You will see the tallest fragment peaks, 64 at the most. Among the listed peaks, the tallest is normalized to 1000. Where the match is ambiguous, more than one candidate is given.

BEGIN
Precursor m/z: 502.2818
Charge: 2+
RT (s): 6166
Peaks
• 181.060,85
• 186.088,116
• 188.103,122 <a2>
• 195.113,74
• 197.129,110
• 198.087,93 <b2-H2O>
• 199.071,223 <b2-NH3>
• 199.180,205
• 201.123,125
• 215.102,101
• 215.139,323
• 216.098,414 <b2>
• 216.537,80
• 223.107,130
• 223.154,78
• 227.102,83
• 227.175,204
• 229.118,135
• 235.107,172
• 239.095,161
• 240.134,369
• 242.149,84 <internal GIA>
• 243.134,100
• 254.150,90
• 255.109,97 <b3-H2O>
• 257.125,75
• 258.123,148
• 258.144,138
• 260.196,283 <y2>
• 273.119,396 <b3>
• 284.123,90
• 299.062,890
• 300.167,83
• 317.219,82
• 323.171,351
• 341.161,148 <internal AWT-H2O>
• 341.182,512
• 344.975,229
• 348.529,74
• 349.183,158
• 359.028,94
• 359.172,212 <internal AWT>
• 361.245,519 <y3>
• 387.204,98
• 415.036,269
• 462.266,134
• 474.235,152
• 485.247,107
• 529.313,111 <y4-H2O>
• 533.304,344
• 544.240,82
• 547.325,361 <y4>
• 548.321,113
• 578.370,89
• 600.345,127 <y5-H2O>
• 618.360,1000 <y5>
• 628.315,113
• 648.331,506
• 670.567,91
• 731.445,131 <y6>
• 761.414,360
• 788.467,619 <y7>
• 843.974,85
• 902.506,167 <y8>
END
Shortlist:
1. TNGIAWTLK | confident
Elemental formula: C46H74N12O13 | Calculated mass: 1002.5498 Da | Explained intensity: 38% | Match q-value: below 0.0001 | Source protein: Succinate/fumarate oxidoreductase, iron-sulfur protein, putative (CT2041, Q8KAW0) | Protein positions: 285-293 | Organism: Chlorobaculum tepidum | Neutral mass: 1002.549 Da
Probably co-isolated: ELLDALSSR, charge 2, m/z 502.27; its peaks: 243.134: b2, 349.183: y3, 462.266: y4, 533.304: y5, 648.331: y6, 761.414: y7

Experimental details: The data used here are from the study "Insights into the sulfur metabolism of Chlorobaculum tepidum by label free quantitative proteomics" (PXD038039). The sample analysed here came from Chlorobaculum tepidum TLS. Proteins were cut into peptides with trypsin. Fragment ions were generated by HCD.